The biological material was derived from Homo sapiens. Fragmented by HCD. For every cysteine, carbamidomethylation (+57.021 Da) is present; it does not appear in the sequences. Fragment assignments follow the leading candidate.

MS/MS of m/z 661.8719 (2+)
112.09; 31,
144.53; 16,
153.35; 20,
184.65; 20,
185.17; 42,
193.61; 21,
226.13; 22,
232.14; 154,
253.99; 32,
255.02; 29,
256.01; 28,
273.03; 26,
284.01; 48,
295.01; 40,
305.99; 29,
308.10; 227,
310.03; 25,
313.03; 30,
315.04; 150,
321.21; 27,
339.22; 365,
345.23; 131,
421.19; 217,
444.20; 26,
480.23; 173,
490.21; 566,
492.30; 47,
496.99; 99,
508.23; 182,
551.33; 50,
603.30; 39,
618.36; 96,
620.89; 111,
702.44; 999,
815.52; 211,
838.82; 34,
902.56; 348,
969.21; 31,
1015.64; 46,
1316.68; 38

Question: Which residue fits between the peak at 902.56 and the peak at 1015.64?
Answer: Gap: 113.08 | Match: leucine or isoleucine (L/I) | Residue mass: 113.08

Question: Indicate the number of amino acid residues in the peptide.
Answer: A total of 11 residues.

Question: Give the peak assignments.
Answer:
  232.14 y2
  345.23 y3
  492.30 y4
  702.44 y6
  815.52 y7
  902.56 y8
  1015.64 y9
  308.10 b2
  421.19 b3
  508.23 b4
  490.21 b4-18
  603.30 b5-18
  112.09 imm. R-17

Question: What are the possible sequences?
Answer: FCLSLPLFLGR - 99%